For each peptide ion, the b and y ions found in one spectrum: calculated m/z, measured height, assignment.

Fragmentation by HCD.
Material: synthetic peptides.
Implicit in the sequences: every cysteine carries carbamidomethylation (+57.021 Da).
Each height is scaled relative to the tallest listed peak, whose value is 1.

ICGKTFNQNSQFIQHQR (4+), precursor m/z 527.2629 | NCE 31
175.119 Th / 0.27 (y1)
220.622 Th / 0.07 (y3^2)
274.122 Th / 0.22 (b2)
303.178 Th / 0.30 (y2)
341.193 Th / 0.08 (y5^2)
411.202 Th / 0.04 (b7^2)
414.727 Th / 0.18 (y6^2)
440.236 Th / 0.60 (y3)
475.232 Th / 0.05 (b8^2)
478.757 Th / 0.07 (y7^2)
522.273 Th / 0.28 (y8^2)
532.253 Th / 0.05 (b9^2)
560.286 Th / 0.04 (b5)
568.295 Th / 1.00 (y4)
575.769 Th / 0.09 (b10^2)
579.294 Th / 0.25 (y9^2)
611.643 Th / 0.28 (y15^3)
639.798 Th / 0.06 (b11^2)
643.323 Th / 0.13 (y10^2)
664.987 Th / 0.77 (y16^3)
681.379 Th / 0.55 (y5)
700.345 Th / 0.18 (y11^2)
707.354 Th / 0.06 (b6)
713.333 Th / 0.06 (b12^2)
773.879 Th / 0.08 (y12^2)
821.397 Th / 0.07 (b7)
824.403 Th / 0.25 (y13^2)
828.448 Th / 0.52 (y6)
888.450 Th / 0.06 (y14^2)
956.506 Th / 0.19 (y7)
1043.538 Th / 0.14 (y8)
1157.581 Th / 0.07 (y9)

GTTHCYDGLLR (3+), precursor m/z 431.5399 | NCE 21
144.605 Th / 0.01 (y2^2)
159.076 Th / 0.23 (b2)
175.119 Th / 0.10 (y1)
201.147 Th / 0.04 (y3^2)
229.658 Th / 0.04 (y4^2)
287.171 Th / 0.02 (y5^2)
288.203 Th / 0.58 (y2)
360.642 Th / 0.04 (b6^2)
368.703 Th / 0.01 (y6^2)
397.183 Th / 0.02 (b4)
401.287 Th / 0.17 (y3)
418.156 Th / 0.25 (b7^2)
446.666 Th / 0.03 (b8^2)
448.718 Th / 0.05 (y7^2)
458.309 Th / 1.00 (y4)
503.208 Th / 0.01 (b9^2)
517.248 Th / 0.13 (y8^2)
557.214 Th / 0.04 (b5)
567.772 Th / 0.97 (y9^2)
573.336 Th / 0.49 (y5)
618.296 Th / 0.02 (y10^2)
720.277 Th / 0.05 (b6)
736.399 Th / 0.05 (y6)
835.304 Th / 0.05 (b7)
892.325 Th / 0.10 (b8)
896.429 Th / 0.12 (y7)
1005.409 Th / 0.01 (b9)

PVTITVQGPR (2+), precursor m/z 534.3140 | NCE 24
197.128 Th / 0.39 (b2)
272.172 Th / 0.01 (y2)
298.176 Th / 0.17 (b3)
329.188 Th / 0.08 (y6^2)
329.193 Th / 0.08 (y3)
411.260 Th / 0.06 (b4)
436.253 Th / 0.02 (y8^2)
457.252 Th / 0.07 (y4)
485.788 Th / 0.01 (y9^2)
512.308 Th / 0.04 (b5)
556.320 Th / 0.10 (y5)
611.376 Th / 0.02 (b6)
657.368 Th / 0.33 (y6)
739.435 Th / 0.02 (b7)
770.452 Th / 0.19 (y7)
871.500 Th / 1.00 (y8)
970.568 Th / 0.09 (y9)

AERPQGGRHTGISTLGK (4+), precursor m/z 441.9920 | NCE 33
147.113 Th / 0.29 (y1)
159.113 Th / 0.01 (y3^2)
179.098 Th / 0.04 (b3^2)
201.087 Th / 0.09 (b2)
204.134 Th / 0.80 (y2)
209.637 Th / 0.01 (y4^2)
291.653 Th / 0.02 (b5^2)
317.218 Th / 0.39 (y3)
320.164 Th / 0.01 (b6^2)
330.506 Th / 0.05 (b9^3)
357.188 Th / 0.18 (b3)
364.188 Th / 0.04 (b10^3)
383.195 Th / 0.15 (b11^3)
395.223 Th / 0.02 (y12^3)
418.266 Th / 0.20 (y4)
420.890 Th / 0.02 (b12^3)
426.725 Th / 0.19 (b8^2)
449.901 Th / 0.06 (b13^3)
454.241 Th / 0.03 (b4)
470.260 Th / 0.05 (y14^3)
483.583 Th / 0.01 (b14^3)
495.255 Th / 0.27 (b9^2)
505.298 Th / 0.56 (y5)
522.294 Th / 0.28 (y15^3)
545.779 Th / 0.04 (b10^2)
563.820 Th / 0.03 (y11^2)
565.308 Th / 0.71 (y16^3)
574.289 Th / 1.00 (b11^2)
582.299 Th / 0.02 (b5)
592.331 Th / 0.10 (y12^2)
618.382 Th / 0.07 (y6)
630.831 Th / 0.19 (b12^2)
656.360 Th / 0.04 (y13^2)
674.347 Th / 0.08 (b13^2)
704.886 Th / 0.07 (y14^2)
724.871 Th / 0.10 (b14^2)
776.451 Th / 0.01 (y8)
781.413 Th / 0.01 (b15^2)
852.443 Th / 0.05 (b8)
913.510 Th / 0.01 (y9)

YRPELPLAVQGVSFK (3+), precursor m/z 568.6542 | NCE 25
147.113 Th / 0.04 (y1)
273.637 Th / 0.01 (b4^2)
294.181 Th / 0.05 (y2)
320.172 Th / 0.01 (b2)
330.179 Th / 0.08 (b5^2)
333.184 Th / 0.08 (y6^2)
378.706 Th / 1.00 (b6^2)
381.213 Th / 0.15 (y3)
382.719 Th / 0.23 (y7^2)
418.237 Th / 0.07 (y8^2)
435.248 Th / 0.35 (b7^2)
470.766 Th / 0.82 (b8^2)
480.282 Th / 0.05 (y4)
520.300 Th / 0.25 (b9^2)
523.306 Th / 0.44 (y10^2)
537.303 Th / 0.67 (y5)
546.267 Th / 0.12 (b4)
584.330 Th / 0.04 (b10^2)
612.840 Th / 0.08 (b11^2)
659.351 Th / 0.89 (b5)
665.362 Th / 0.83 (y6)
705.891 Th / 0.01 (b13^2)
764.430 Th / 0.59 (y7)
835.467 Th / 0.75 (y8)
869.488 Th / 0.41 (b7)
940.525 Th / 0.71 (b8)
948.551 Th / 0.17 (y9)
1039.594 Th / 0.16 (b9)
1045.604 Th / 0.08 (y10)

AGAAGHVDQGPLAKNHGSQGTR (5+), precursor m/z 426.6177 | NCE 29
129.066 Th / 0.70 (b2)
175.119 Th / 0.19 (y1)
200.103 Th / 0.18 (b3)
333.188 Th / 0.19 (y3)
371.683 Th / 0.18 (y7^2)
422.562 Th / 0.74 (y12^3)
428.705 Th / 0.25 (y8^2)
441.569 Th / 0.35 (y13^3)
461.247 Th / 0.41 (y4)
484.255 Th / 0.14 (y14^3)
492.752 Th / 0.31 (y9^2)
528.271 Th / 1.00 (y10^2)
548.279 Th / 0.28 (y5)
584.813 Th / 0.78 (y11^2)
601.307 Th / 0.48 (y17^3)
605.300 Th / 0.55 (y6)
620.314 Th / 0.40 (y18^3)
633.339 Th / 0.96 (y12^2)
643.993 Th / 1.00 (y19^3)
661.850 Th / 0.44 (y13^2)
725.879 Th / 0.13 (y14^2)
742.359 Th / 0.22 (y7)
783.393 Th / 0.28 (y15^2)
832.927 Th / 0.10 (y16^2)
856.402 Th / 0.24 (y8)

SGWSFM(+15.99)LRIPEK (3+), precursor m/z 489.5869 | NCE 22
145.061 Th / 0.11 (b2)
147.113 Th / 0.01 (y1)
321.700 Th / 0.01 (y5^2)
331.140 Th / 0.09 (b3)
373.208 Th / 0.02 (y3)
378.242 Th / 0.01 (y6^2)
418.172 Th / 0.02 (b4)
451.760 Th / 0.02 (y7^2)
486.292 Th / 0.01 (y4)
525.294 Th / 0.17 (y8^2)
547.776 Th / 0.01 (b9^2)
568.810 Th / 1.00 (y9^2)
642.393 Th / 0.01 (y5)
661.850 Th / 0.52 (y10^2)
690.361 Th / 0.19 (y11^2)
755.477 Th / 0.01 (y6)
1094.545 Th / 0.01 (b9)

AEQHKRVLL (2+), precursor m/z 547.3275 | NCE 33
132.102 Th / 0.05 (y1)
201.087 Th / 0.31 (b2)
245.186 Th / 0.13 (y2)
329.146 Th / 0.13 (b3)
344.254 Th / 0.01 (y3)
375.704 Th / 0.31 (b6^2)
383.258 Th / 0.48 (y6^2)
425.238 Th / 0.36 (b7^2)
447.288 Th / 0.32 (y7^2)
466.204 Th / 0.16 (b4)
481.780 Th / 1.00 (b8^2)
500.355 Th / 0.54 (y4)
511.809 Th / 0.27 (y8^2)
594.299 Th / 0.12 (b5)
628.450 Th / 0.85 (y5)
750.401 Th / 0.12 (b6)
765.509 Th / 0.97 (y6)
849.469 Th / 0.07 (b7)
893.568 Th / 0.41 (y7)
962.553 Th / 0.02 (b8)
1022.611 Th / 0.02 (y8)

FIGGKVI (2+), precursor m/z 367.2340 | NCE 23
132.102 Th / 0.04 (y1)
231.170 Th / 0.02 (y2)
261.160 Th / 0.20 (b2)
293.700 Th / 0.04 (y6^2)
318.181 Th / 0.01 (b3)
359.265 Th / 0.04 (y3)
416.287 Th / 0.02 (y4)
473.308 Th / 1.00 (y5)
503.298 Th / 0.01 (b5)
586.392 Th / 0.16 (y6)
602.366 Th / 0.03 (b6)

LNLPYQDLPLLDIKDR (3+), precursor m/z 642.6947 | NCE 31
175.119 Th / 0.09 (y1)
228.134 Th / 1.00 (b2)
341.218 Th / 0.11 (b3)
418.241 Th / 0.04 (y3)
485.290 Th / 0.12 (y8^2)
531.325 Th / 0.09 (y4)
599.346 Th / 0.04 (y10^2)
646.352 Th / 0.11 (y5)
663.375 Th / 0.14 (y11^2)
744.906 Th / 0.14 (y12^2)
759.436 Th / 0.06 (y6)
793.433 Th / 0.79 (y13^2)
849.975 Th / 0.17 (y14^2)
872.520 Th / 0.03 (y7)
957.504 Th / 0.03 (b8)
969.573 Th / 0.44 (y8)
1082.657 Th / 0.07 (y9)
1197.684 Th / 0.08 (y10)
1325.742 Th / 0.05 (y11)

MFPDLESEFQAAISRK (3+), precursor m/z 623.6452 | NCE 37
147.113 Th / 0.11 (y1)
279.116 Th / 0.21 (b2)
287.687 Th / 0.05 (y5^2)
303.214 Th / 0.03 (y2)
323.206 Th / 0.04 (y6^2)
390.246 Th / 0.42 (y3)
460.769 Th / 0.04 (y8^2)
503.330 Th / 0.46 (y4)
568.807 Th / 0.15 (y10^2)
574.367 Th / 0.69 (y5)
633.328 Th / 0.10 (y11^2)
645.404 Th / 1.00 (y6)
689.870 Th / 0.23 (y12^2)
747.383 Th / 0.31 (y13^2)
773.463 Th / 0.55 (y7)
795.910 Th / 0.48 (y14^2)
920.531 Th / 0.58 (y8)
1049.574 Th / 0.22 (y9)
1136.606 Th / 0.87 (y10)
1265.648 Th / 0.37 (y11)
1378.733 Th / 0.18 (y12)
1493.759 Th / 0.12 (y13)

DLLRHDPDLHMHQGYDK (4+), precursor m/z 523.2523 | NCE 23
147.113 Th / 0.08 (y1)
229.118 Th / 0.29 (b2)
262.140 Th / 0.02 (y2)
318.185 Th / 0.09 (b5^2)
374.175 Th / 0.05 (y6^2)
375.698 Th / 0.71 (b6^2)
439.695 Th / 0.04 (y7^2)
447.540 Th / 0.39 (y11^3)
448.556 Th / 0.02 (b11^3)
481.738 Th / 0.14 (b8^2)
482.225 Th / 0.11 (y4)
494.242 Th / 0.06 (b12^3)
508.224 Th / 0.02 (y8^2)
531.569 Th / 0.02 (y13^3)
536.928 Th / 0.04 (b13^3)
564.766 Th / 0.19 (y9^2)
583.602 Th / 0.06 (y14^3)
606.810 Th / 0.10 (b10^2)
610.283 Th / 0.10 (y5)
610.290 Th / 0.10 (b15^3)
621.297 Th / 0.42 (y15^3)
635.362 Th / 0.02 (b5)
648.632 Th / 0.19 (b16^3)
670.806 Th / 1.00 (y11^2)
672.330 Th / 0.09 (b11^2)
728.320 Th / 0.25 (y12^2)
740.859 Th / 0.03 (b12^2)
747.342 Th / 0.02 (y6)
750.389 Th / 0.16 (b6)